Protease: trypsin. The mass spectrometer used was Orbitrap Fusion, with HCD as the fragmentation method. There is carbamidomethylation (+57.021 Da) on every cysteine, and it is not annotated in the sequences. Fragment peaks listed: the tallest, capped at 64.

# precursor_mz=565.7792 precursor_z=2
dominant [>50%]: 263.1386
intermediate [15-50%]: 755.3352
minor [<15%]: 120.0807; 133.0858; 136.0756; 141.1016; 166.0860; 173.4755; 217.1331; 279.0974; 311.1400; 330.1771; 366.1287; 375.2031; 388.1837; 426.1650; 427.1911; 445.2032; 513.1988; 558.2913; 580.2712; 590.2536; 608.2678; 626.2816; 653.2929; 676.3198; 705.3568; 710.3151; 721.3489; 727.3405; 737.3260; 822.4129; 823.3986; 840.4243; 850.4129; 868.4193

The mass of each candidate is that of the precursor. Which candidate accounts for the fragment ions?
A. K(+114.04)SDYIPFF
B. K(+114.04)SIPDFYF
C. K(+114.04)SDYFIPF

Answer: C, K(+114.04)SDYFIPF.

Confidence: 99%
Matched peaks: 120.0807 immonium F, 136.0756 immonium Y, 166.0860 y1+, 263.1386 y2+, 279.0974 DY internal, 311.1400 YF internal, 330.1771 b2+, 366.1287 SDY internal, 426.1650 DYF internal, 427.1911 b3-H2O+, 445.2032 b3+, 513.1988 SDYF internal, 580.2712 a4+, 590.2536 b4-H2O+, 608.2678 b4+, 727.3405 a5+, 737.3260 b5-H2O+, 755.3352 b5+, 840.4243 a6+, 850.4129 b6-H2O+, 868.4193 b6+